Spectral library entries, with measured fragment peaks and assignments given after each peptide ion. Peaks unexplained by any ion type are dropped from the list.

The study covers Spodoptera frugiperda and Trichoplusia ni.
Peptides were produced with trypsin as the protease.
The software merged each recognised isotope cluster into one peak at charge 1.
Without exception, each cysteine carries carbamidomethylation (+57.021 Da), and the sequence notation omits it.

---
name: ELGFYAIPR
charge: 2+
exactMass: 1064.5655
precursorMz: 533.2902
mass: [120.081,136.076,175.118,177.102,205.097,215.139,225.124,235.108,243.133,255.145,272.172,282.143,300.156,310.180,368.160,385.259,429.211,439.200,456.293,524.290,592.275,619.358,766.427,823.447]
i: [292,90,55,90,18,438,144,22,64,116,263,46,20,20,27,128,101,31,490,23,27,795,137,1000]
annotation: ["F immonium","Y immonium","y1","int. GF-CO","int. GF","a2","b2-H2O","int. YA","b2","y2-NH3","y2","b3-H2O","b3","y5^2","int. GFY","y3","b4-H2O","int. GFYA","y4","prec-H2O^2","b5-H2O","y5","y6","y7"]
Posterior probability: 99%